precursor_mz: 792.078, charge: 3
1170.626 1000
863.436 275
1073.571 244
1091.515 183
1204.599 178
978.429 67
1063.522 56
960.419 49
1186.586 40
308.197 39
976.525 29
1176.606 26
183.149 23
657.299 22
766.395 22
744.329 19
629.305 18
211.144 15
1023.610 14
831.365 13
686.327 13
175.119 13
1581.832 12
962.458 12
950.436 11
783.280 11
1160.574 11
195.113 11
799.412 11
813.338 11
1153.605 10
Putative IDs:
  EYLGH(cam)SSFLLPPLPNTQFTR (prob. 40%)
  (cam)-EYLGHSSFLLPPLPNTQFTR (prob. 15%)
  E(cam)YLGHSSFLLPPLPNTQFTR (prob. 15%)
Observed mass: 2373.212 Da
Matched peaks (best match):
175.119: y1+
863.436: y7+
976.525: y8+
1073.571: y9+
1170.626: y10+
657.299: b5+
744.329: b6+
831.365: b7+
978.429: b8+
1091.515: b9+
1204.599: b10+
1153.605: y10-NH3+
960.419: b8-H2O+
1186.586: b10-H2O+
629.305: a5+
950.436: a8+
1063.522: a9+
1176.606: a10+
183.149: internal-LP-CO
195.113: internal-PP
211.144: internal-LP
308.197: internal-LPP

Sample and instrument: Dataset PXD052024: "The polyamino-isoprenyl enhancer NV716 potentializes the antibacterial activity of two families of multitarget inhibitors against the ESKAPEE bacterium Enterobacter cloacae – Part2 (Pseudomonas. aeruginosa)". Sample source (organism): Pseudomonas aeruginosa BWHPSA046. Conditions of this sample: strain: PAO1; material: total cell lysate; extract: streptavidin enrichment of desthiobiotin-clicked proteins. The peptides come from proteins digested with trypsin. Data were collected on Q Exactive Plus. Multiply charged fragments may be listed at their singly charged m/z, since the data were charge-deconvoluted.